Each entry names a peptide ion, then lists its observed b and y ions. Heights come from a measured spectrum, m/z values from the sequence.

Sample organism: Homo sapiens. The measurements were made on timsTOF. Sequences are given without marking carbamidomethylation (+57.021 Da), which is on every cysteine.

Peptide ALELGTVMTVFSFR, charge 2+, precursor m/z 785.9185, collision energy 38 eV
[314.171,100] b3
[322.187,33] y2
[409.219,48] y3
[427.255,44] b4
[484.277,42] b5
[556.288,69] y4
[585.324,62] b6
[655.356,68] y5
[684.393,22] b7
[756.404,60] y6
[815.433,22] b8
[887.444,82] y7
[916.481,23] b9
[986.513,62] y8
[1015.549,13] b10
[1087.560,61] y9
[1144.582,92] y10
[1162.618,16] b11
[1249.650,27] b12
[1257.666,40] y11
[1386.709,26] y12

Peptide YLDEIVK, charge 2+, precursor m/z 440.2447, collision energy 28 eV
[246.181,9] y2
[277.155,9] b2
[359.265,13] y3
[392.182,14] b3
[488.308,18] y4
[521.224,23] b4
[603.335,100] y5
[716.419,44] y6

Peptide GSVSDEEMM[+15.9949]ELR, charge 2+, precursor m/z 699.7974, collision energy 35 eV
[244.129,74] b3
[288.203,39] y2
[331.161,35] b4
[417.246,48] y3
[446.188,25] b5
[564.281,43] y4
[575.231,25] b6
[695.321,48] y5
[704.273,15] b7
[824.364,90] y6
[835.314,28] b8
[953.407,23] y7
[1068.434,49] y8
[1111.392,35] b10
[1155.466,100] y9
[1254.534,28] y10

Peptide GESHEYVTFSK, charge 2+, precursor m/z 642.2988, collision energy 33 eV
[234.145,80] y2
[381.213,100] y3
[482.261,70] y4
[540.205,73] b5
[703.268,41] b6
[744.393,23] y6
[802.337,61] b7
[873.435,57] y7
[903.384,47] b8
[1050.453,41] b9
[1097.526,32] y9
[1137.485,41] b10

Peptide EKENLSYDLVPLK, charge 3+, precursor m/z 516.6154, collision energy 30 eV
[258.145,12] b2
[260.197,19] y2
[357.250,100] y3
[387.187,25] b3
[456.318,9] y4
[490.222,25] b8^2
[501.230,10] b4
[546.764,20] b9^2
[569.402,28] y5
[581.329,15] y10^2
[596.298,29] b10^2
[614.314,20] b5
[684.429,31] y6
[701.346,10] b6
[701.367,5] b12^2
[847.492,24] y7
[934.524,14] y8
[979.437,13] b8
[1092.521,6] b9

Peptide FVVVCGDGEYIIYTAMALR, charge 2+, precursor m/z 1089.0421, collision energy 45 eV
[247.144,93] b2
[288.203,73] y2
[346.213,33] b3
[445.281,74] b4
[490.281,100] y4
[561.318,85] y5
[605.312,58] b5
[662.365,53] y6
[777.360,54] b7
[825.429,68] y7
[938.513,40] y8
[963.424,86] b9
[1051.597,65] y9
[1126.487,44] b10
[1239.571,57] b11
[1352.656,44] b12

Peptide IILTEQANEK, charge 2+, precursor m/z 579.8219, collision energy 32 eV
[227.175,28] b2
[390.198,20] y3
[441.307,18] b4
[461.235,24] y4
[570.350,20] b5
[589.294,27] y5
[718.337,25] y6
[819.384,100] y7
[883.488,15] b8
[932.468,29] y8
[1012.531,18] b9
[1045.552,12] y9

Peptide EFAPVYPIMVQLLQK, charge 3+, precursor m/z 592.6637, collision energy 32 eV
[348.155,68] b3
[388.255,53] y3
[501.340,42] y4
[544.277,44] b5
[616.857,59] y10^2
[629.398,49] y5
[707.340,39] b6
[714.918,85] y12^2
[728.466,51] y6
[859.507,78] y7
[917.477,44] b8
[972.591,44] y8
[1069.644,100] y9